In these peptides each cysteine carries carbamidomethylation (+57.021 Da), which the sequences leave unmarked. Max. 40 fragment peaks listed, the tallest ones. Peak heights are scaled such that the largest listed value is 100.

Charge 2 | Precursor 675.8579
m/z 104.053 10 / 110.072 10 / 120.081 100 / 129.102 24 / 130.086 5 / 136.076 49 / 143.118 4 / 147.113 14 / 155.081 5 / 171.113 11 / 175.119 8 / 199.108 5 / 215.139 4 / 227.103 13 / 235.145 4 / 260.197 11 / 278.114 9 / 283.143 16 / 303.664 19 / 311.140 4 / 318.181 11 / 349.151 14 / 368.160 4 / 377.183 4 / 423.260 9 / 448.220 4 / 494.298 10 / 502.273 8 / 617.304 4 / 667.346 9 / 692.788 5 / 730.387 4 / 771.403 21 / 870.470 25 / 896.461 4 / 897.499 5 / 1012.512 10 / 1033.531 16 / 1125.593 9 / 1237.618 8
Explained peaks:
mz,ion
147.113,y1 +K
260.197,y2 +L
423.260,y3 +Y
494.298,y4 +A
771.403,y6 +NY
870.470,y7 +V
1033.531,y8 +Y
1237.618,y10 +GF
171.113,b2 +LG
318.181,b3 +F
129.102,y1-H2O
130.086,y1-NH3
143.118,a2
667.346,prec-NH3^2
278.114,internal NY
283.143,internal FY-CO
311.140,internal FY
349.151,internal NYA
368.160,internal GFY
377.183,internal YVN
448.220,internal VNYA
120.081,Imm-F
136.076,Imm-Y
Best hit: LGFYVNYAYLK
Confidence: almost certain
PTMs: none | Precursor mass error: -0.5 ppm | Bond coverage: 9 of 10 | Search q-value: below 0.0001 | Source protein: LysR family transcriptional regulator (IGS65_008350, A0AAX1K2G2) | Location: 265-275 | Order taken from the database: N6-Y7

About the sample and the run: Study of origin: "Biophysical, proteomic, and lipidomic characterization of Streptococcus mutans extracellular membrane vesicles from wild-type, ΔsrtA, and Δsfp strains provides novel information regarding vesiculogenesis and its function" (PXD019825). Species of origin: Streptococcus mutans serotype C. Sample conditions: material: cytoplasmic membrane; medium: Terleckyj defined medium; genotype: wild type. Peptides were generated by digestion with trypsin. MS/MS acquired on Q Exactive HF.